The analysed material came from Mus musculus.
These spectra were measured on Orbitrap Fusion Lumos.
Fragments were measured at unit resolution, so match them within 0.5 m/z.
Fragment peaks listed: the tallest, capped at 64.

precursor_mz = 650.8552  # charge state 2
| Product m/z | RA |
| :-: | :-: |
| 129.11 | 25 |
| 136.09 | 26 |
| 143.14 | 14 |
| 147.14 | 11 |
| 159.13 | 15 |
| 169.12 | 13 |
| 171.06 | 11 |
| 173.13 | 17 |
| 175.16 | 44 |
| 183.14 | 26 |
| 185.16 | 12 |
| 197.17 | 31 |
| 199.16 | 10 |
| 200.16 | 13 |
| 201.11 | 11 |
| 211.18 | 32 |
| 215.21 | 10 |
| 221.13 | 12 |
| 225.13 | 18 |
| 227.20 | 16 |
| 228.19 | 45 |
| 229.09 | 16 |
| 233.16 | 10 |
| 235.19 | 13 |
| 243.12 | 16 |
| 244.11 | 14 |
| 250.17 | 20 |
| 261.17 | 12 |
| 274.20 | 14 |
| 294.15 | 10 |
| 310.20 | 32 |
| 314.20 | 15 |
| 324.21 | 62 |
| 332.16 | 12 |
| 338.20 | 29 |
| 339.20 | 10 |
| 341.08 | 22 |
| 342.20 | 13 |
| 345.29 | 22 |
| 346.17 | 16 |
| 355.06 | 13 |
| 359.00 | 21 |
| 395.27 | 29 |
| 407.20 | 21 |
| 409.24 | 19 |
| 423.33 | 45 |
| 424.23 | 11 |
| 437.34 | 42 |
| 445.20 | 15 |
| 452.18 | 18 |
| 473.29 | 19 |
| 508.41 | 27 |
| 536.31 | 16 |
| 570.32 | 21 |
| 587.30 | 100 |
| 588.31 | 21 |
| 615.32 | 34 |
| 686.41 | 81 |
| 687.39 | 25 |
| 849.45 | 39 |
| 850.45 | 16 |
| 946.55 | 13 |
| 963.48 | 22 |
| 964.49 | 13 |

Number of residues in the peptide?
11 amino acid residues.

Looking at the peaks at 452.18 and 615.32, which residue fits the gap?
The distance between the peaks is 163.14, which fits the residue mass of tyrosine (Y), 163.06.

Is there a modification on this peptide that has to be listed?
Yes, the peptide carries cyclisation to pyroglutamate on the N-terminus.

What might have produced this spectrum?
[Gln->pyro-Glu]-QILNYVNQAVR
ID confidence: 99%
Competing matches: n/a

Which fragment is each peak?
136.09,immonium Y
175.16,y1
197.17,a2
225.13,b2
274.20,y2
294.15,y5++
310.20,a3
338.20,b3
345.29,y3
452.18,b4
473.29,y4
570.32,y5-NH3
587.30,y5
588.31,y5 13C
615.32,b5
686.41,y6
687.39,y6 13C
849.45,y7
850.45,y7 13C
963.48,y8
964.49,y8 13C

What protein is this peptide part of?
Rho guanine nucleotide exchange factor 12 (Arhgef12, Q8R4H2), residues 969 to 979.

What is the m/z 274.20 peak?
The annotation at m/z 274.20 is y2, which stands for the last 2 residues (VR), charge 1+.